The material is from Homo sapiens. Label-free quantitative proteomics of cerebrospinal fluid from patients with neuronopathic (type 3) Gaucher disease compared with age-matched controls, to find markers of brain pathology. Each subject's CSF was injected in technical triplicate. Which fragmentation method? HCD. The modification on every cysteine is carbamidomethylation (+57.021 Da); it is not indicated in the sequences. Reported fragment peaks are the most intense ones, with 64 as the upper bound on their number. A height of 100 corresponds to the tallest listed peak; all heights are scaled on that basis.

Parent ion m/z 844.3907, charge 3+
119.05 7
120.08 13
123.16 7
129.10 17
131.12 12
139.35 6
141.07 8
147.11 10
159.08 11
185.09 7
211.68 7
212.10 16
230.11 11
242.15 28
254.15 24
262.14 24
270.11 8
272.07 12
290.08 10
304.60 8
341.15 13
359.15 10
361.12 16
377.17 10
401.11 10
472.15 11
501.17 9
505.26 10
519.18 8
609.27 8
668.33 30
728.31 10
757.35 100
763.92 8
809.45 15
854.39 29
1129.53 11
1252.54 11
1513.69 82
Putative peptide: GTLQCEASAVPSAEFQWYKDDK at M+1
Certainty: strong
Elemental formula: C111H164N28O38S; Monoisotopic mass: 2529.1482 Da; Protein: Neurotrimin (NTM, Q9P121); Taxon: Homo sapiens; Order taken from the database: G1-T2, L3-V10, P11-E14, F15-Q16
Annotation: 147.11 is y1 +K, 262.14 is y2 +D, 377.17 is y3 +D, 505.26 is y4 +K, 668.33 is y5 +Y, 854.39 is y6 +W, 1129.53 is y8 +FQ, 1513.69 is y12, 757.35 is y12 2+, 159.08 is b2 +GT, 129.10 is y1-H2O, 359.15 is y3-H2O, 141.07 is b2-H2O, 254.15 is b3-H2O, 185.09 is internal PS, 212.10 is internal ASA-H2O, 230.11 is internal ASA, 242.15 is internal LQ, 272.07 is internal CE-H2O, 290.08 is internal CE, 361.12 is internal CEA, 120.08 is imm(F)